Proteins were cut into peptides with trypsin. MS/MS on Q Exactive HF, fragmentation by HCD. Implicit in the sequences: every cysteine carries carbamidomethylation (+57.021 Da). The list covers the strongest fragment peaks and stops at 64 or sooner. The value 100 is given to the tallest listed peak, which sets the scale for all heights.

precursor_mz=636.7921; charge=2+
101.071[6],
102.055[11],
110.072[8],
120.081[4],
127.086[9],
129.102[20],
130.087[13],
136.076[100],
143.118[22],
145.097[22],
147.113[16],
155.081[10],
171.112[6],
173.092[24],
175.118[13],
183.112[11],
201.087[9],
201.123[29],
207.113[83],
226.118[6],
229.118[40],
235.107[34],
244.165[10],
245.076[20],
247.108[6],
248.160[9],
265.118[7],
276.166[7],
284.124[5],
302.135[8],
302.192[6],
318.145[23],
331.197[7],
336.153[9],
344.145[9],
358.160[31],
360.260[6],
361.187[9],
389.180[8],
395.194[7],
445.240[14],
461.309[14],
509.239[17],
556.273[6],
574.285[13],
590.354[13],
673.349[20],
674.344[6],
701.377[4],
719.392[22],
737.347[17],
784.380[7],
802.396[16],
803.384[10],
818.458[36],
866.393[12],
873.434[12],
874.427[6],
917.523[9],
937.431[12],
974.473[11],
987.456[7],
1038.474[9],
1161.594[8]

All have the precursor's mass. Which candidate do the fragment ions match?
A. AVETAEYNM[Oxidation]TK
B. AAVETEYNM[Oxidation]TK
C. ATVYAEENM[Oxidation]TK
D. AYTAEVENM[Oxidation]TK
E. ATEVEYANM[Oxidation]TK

Answer D: AYTAEVENM[Oxidation]TK.

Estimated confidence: very strong
Ions assigned:
147.11  y1
248.16  y2
395.19  y3
509.24  y4
737.35  y6
866.39  y7
937.43  y8
1038.47  y9
235.11  b2
336.15  b3
129.10  y1-H2O
130.09  y1-NH3
331.20  y3-CH4SO
445.24  y4-CH4SO
574.29  y5-CH4SO
673.35  y6-CH4SO
802.40  y7-CH4SO
873.43  y8-CH4SO
974.47  y9-CH4SO
318.15  b3-H2O
389.18  b4-H2O
207.11  a2
284.12  int TAE-H2O
302.14  int TAE
358.16  int EVE
102.06  imm(E)
136.08  imm(Y)